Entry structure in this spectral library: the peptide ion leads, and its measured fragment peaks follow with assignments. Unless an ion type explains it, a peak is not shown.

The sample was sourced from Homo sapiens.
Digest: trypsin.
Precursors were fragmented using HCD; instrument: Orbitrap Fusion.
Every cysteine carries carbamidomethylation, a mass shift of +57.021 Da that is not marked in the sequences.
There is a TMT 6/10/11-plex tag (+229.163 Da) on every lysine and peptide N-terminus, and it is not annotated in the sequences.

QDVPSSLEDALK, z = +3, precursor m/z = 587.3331
376.275 | 1000 "y1"; 572.324 | 953 "b3"; 473.255 | 767 "b2"; 489.360 | 534 "y2"; 825.431 | 394 "b6-H2O"; 230.170 | 359 "tag ion"; 675.426 | 340 "y4"; 843.441 | 336 "b6"
560.397 | 262 "y3"; 756.411 | 135 "b5"; 804.465 | 129 "y5"; 544.330 | 119 "a3"; 173.128 | 119 "internal SL-CO"; 254.113 | 114 "internal PSS-H2O"; 738.403 | 107 "b5-H2O"; 167.081 | 102 "internal PS-H2O"
358.227 | 86 "b1"; 815.444 | 76 "a6"; 245.076 | 72 "internal ED"; 358.163 | 62 "internal LED"; 187.070 | 56 "internal DA"; 227.066 | 55 "internal ED-H2O"; 201.123 | 51 "internal SL"; 956.520 | 48 "b7"
272.124 | 43 "internal PSS"; 243.135 | 41 "internal LE"; 185.092 | 40 "internal PS"; 159.077 | 37 "internal DA-CO"
ID confidence: 99%